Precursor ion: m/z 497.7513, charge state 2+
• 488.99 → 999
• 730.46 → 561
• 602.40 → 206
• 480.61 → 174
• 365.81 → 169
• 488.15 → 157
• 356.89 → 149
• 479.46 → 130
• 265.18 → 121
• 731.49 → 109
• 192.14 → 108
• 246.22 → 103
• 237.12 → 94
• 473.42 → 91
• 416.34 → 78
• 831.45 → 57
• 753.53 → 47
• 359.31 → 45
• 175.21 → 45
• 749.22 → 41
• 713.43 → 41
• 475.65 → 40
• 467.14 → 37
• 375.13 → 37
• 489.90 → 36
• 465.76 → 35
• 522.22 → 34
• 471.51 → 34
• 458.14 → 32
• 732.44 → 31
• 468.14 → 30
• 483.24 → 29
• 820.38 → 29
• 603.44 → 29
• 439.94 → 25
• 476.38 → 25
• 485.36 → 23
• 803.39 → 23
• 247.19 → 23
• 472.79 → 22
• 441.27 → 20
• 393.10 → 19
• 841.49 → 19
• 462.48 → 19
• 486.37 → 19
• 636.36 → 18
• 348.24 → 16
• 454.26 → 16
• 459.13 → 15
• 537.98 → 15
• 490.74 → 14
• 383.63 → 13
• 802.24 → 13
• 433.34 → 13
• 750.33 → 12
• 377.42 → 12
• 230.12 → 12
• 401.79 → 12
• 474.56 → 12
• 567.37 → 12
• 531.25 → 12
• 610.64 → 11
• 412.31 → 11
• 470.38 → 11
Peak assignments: 175.21 -> y1 +R, 246.22 -> y2 +A, 359.31 -> y3 +I, 473.42 -> y4 +N, 602.40 -> y5 +E, 730.46 -> y6 +Q, 365.81 -> y6 2+, 831.45 -> y7 +T, 416.34 -> y7 2+, 265.18 -> b2 +YT, 522.22 -> b4 +QE, 820.38 -> b7 +NIA, 713.43 -> y6-NH3, 356.89 -> y6-H2O 2+, 375.13 -> b3-H2O, 803.39 -> b7-NH3, 237.12 -> a2 or y4 2+, 488.99 -> parent-H2O 2+, 474.56 -> y4 isotope, 603.44 -> y5 isotope, 731.49 -> y6 isotope
Leading candidate: YTQENIAR [99%]
Calculated mass: 993.4880 Da | Precursor error: +0.1 ppm | Cleavages seen: 7 of 7 | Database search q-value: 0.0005 | Precursor neutral mass: 993.488 Da | Order taken from the database: none

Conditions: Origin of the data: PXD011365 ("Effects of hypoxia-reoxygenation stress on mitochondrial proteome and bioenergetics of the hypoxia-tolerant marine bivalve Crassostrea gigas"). The biological material was derived from Magallana gigas. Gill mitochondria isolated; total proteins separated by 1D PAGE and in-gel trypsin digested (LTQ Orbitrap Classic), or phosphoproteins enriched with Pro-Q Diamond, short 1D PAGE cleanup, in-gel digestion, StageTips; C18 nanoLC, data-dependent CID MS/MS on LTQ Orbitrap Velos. Sample conditions: material: gill mitochondria. Proteins were cut into peptides with trypsin. Fragmentation method: CID. Fragment m/z values are accurate only to about 0.5.